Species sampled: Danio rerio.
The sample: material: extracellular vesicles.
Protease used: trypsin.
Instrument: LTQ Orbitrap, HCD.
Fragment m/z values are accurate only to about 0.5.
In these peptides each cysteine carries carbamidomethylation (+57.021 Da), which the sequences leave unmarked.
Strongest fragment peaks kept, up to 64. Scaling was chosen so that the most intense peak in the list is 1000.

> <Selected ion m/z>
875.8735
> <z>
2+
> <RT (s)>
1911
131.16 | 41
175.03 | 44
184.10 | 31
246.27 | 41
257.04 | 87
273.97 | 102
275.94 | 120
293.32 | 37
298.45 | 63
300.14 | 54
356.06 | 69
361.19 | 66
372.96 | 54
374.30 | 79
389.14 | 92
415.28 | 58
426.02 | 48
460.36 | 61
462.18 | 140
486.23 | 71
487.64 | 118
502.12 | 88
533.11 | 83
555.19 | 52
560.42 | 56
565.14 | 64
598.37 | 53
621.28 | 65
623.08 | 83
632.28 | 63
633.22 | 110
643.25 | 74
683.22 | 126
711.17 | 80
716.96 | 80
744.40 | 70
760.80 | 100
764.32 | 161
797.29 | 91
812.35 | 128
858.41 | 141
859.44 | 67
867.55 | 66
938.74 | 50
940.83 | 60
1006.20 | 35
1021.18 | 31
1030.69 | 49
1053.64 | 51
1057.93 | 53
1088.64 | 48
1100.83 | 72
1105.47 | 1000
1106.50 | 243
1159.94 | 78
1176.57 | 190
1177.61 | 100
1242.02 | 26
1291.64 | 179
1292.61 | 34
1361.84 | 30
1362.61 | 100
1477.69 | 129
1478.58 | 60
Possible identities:
1. ICDADAPEDQCTVTR 0.99
Monoisotopic mass: 1749.7298 Da
Mass error: +1.5 ppm
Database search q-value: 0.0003
Order taken from the database: I1-C2, P7-D9, Q10-T14
Peak labels: 1105.47 is y9, 1106.50 is y9 isotope, 1176.57 is y10, 1291.64 is y11, 764.32 is y6, 1477.69 is y13, 273.97 is b2, 1362.61 is y12, 1177.61 is y10 isotope, 389.14 is b3, 257.04 is b2-NH3, 361.19 is a3, 1478.58 is y13 isotope, 175.03 is y1, 1292.61 is y11 isotope